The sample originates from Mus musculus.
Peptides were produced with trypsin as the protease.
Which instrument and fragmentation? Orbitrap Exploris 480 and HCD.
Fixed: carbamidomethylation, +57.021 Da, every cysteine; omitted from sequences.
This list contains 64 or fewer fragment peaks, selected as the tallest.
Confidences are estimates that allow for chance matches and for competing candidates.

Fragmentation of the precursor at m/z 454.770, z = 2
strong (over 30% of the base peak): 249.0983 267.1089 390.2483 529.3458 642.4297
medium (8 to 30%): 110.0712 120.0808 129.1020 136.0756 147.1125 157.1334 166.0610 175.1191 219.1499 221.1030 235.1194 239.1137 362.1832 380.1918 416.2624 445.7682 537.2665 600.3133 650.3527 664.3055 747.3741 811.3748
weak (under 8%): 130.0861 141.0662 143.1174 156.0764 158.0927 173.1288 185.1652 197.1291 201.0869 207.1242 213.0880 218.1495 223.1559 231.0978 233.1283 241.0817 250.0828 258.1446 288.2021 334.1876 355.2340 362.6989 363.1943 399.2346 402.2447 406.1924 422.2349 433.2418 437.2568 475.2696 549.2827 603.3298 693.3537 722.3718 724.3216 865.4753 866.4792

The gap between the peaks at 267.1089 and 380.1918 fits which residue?
They sit 113.0829 apart, and that matches leucine or isoleucine (L/I) (residue mass 113.0841).

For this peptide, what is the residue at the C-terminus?
It is arginine (R).

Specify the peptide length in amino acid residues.
It contains 7 residues.

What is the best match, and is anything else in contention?
EHLIQLR
How sure: 99%

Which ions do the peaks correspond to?
  110.07 immonium H
  158.09 y1-NH3
  175.12 y1
  239.11 a2
  249.10 b2-H2O
  267.11 b2
  288.20 y2
  355.23 LIQ internal
  362.18 b3-H2O
  380.19 b3
  390.25 y6++
  399.23 y3-NH3
  416.26 y3
  445.77 precursor-H2O++
  475.27 b4-H2O
  529.35 y4
  603.33 b5-H2O
  642.43 y5
Likely also present: VFDM[Oxidation]LNR, 2+, precursor 455.73. Ions: y3 402.24, y4 549.28, y5 664.31, y6 811.37